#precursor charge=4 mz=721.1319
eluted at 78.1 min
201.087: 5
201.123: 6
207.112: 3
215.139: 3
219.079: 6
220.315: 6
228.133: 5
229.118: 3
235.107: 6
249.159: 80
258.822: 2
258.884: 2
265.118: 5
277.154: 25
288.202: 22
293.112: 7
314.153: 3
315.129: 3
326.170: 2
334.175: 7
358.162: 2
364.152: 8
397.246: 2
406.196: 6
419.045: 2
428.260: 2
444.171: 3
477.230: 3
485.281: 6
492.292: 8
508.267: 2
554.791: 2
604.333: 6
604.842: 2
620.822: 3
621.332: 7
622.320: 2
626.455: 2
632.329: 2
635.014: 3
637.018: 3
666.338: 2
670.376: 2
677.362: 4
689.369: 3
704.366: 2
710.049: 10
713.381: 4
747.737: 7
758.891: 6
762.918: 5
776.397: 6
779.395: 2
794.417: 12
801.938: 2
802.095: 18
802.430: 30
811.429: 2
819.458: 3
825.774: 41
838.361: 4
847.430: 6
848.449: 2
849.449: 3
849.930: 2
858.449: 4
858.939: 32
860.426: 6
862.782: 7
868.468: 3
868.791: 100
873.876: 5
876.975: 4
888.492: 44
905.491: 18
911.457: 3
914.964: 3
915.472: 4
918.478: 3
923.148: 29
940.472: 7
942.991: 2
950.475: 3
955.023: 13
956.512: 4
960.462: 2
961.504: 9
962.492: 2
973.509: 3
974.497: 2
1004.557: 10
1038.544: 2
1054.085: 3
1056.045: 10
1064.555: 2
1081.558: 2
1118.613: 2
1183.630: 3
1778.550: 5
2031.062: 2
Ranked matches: {"MSINAEEVVVGDLVEVKGGDRIPADLR": 0.90}
Modified residues: none | Formula: C123H209N35O42S | Monoisotopic mass: 2880.5015 Da | Mass error: -1.0 ppm | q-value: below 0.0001 | Protein: Sodium/potassium-transporting ATPase subunit alpha-1 (ATP1A1, P05023) | Protein positions: 178-204 | Species: Homo sapiens | Measured neutral mass: 2880.498 Da | Order not fixed by the main ion series: M1-S2, I3-E6, E15-D25, L26-R27
Peak identities: 888.492 y25+++ | 277.154 y5-H2O++ | 288.202 y2 | 905.491 y17++ | 955.023 y18++ | 1004.557 y19++ | 219.079 b2 | 762.918 y14++ | 876.975 y16++ | 713.381 y13++ | 819.458 y15++ | 314.153 b3-H2O | 868.468 y16-NH3++ | 637.018 y18+++ | 315.129 int NAE | 1054.085 y20++ | 444.171 int NAEE | 1118.613 y21++ | 358.162 int EEV

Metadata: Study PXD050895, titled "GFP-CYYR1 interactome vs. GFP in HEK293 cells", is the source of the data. Sample source (organism): Homo sapiens. The proteins underwent trypsin digestion. Instrument = Q Exactive HF-X; fragmentation = HCD.